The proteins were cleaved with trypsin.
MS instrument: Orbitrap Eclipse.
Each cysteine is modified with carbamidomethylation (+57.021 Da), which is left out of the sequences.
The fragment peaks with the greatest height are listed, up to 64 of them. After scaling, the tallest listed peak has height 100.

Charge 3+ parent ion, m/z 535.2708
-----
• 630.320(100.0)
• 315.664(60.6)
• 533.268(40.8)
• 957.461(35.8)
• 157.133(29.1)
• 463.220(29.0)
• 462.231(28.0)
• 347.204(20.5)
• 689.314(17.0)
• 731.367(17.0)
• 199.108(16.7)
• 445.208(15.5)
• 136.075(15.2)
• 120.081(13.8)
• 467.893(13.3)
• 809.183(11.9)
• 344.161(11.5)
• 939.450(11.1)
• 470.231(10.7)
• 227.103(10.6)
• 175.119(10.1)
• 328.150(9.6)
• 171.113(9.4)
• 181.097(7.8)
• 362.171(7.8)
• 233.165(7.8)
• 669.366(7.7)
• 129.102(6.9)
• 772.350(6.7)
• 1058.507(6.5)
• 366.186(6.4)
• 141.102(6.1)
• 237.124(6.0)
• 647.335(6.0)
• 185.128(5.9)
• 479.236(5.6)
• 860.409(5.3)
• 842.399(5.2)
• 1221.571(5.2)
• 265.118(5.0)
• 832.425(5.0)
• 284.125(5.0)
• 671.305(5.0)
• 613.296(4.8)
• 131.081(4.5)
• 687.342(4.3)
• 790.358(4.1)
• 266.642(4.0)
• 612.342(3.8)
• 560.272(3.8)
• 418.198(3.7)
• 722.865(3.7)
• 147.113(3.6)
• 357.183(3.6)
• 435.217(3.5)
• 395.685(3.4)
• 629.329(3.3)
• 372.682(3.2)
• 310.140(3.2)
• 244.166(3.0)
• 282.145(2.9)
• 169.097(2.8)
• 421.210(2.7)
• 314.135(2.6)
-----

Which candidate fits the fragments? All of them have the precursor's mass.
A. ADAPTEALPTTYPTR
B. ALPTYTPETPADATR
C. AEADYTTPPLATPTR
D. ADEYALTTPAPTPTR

Candidate B: ALPTYTPETPADATR. The matched b and y ions number 1 for A, 15 for B, 1 for C and 1 for D.

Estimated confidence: 99%
Labelled peaks: 630.32 y6; 315.66 y6++; 533.27 y5; 957.46 y9; 157.13 a2; 463.22 internal-PTYT; 462.23 y4; 347.20 y3; 689.31 internal-PTYTPE; 731.37 y7; 199.11 internal-PT; 445.21 y4-NH3; 136.08 immonium Y; 344.16 internal-PTY-H2O; 939.45 y9-H2O; 470.23 y9-H2O++; 227.10 internal-PE; 175.12 y1; 328.15 internal-TPE; 171.11 internal-PT-CO; 181.10 internal-PT-H2O; 362.17 internal-PTY; 1058.51 y10; 366.19 y7++; 141.10 internal-PA-CO; 237.12 internal-TY-CO; 647.34 b6; 185.13 b2; 479.24 y9++; 860.41 y8; 842.40 y8-H2O; 1221.57 y11; 265.12 internal-TY; 284.13 internal-PAD; 613.30 y6-NH3; 560.27 internal-PTYTP; 357.18 y7-H2O++; 629.33 b6-H2O; 310.14 internal-TPE-H2O; 169.10 internal-PA